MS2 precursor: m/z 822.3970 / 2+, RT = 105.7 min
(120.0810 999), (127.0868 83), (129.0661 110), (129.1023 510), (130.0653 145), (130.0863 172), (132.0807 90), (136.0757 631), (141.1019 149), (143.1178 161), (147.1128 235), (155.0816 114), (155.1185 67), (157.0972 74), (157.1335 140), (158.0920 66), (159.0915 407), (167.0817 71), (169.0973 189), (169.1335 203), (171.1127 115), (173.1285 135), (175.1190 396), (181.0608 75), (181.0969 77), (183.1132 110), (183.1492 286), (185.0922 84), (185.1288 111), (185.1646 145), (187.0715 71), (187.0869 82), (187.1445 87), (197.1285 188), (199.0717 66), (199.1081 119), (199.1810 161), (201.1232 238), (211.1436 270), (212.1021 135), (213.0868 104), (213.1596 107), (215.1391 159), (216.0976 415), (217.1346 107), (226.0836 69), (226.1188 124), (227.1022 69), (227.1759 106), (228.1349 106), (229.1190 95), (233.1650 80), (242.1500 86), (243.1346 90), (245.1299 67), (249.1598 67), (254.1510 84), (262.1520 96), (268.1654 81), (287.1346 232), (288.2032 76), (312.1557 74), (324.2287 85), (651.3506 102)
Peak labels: 120.0810 -> Imm-F, 136.0757 -> Imm-Y, 216.0976 -> b2, 175.1190 -> y1, 287.1346 -> b3, 651.3506 -> y5, 262.1520 -> y2, 199.0717 -> b2-NH3, 158.0920 -> y1-NH3
Candidate: SQALSEVYDLFESR (90%)
Backbone bonds with an ion: 5 of 13
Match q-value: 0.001
From protein: Putative CBS domain containing membrane protein (BN381_90032, R4Z772)
Precursor neutral mass: 1642.779 Da
Order not fixed by the main ion series: S1-Q2, L4-D9, L10-E12

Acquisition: The sample: organism: wastewater treatment plant microbial community; extract: total protein, tryptic peptides. Peptides were produced with trypsin as the protease. MS/MS on Q Exactive Plus, fragmentation by HCD.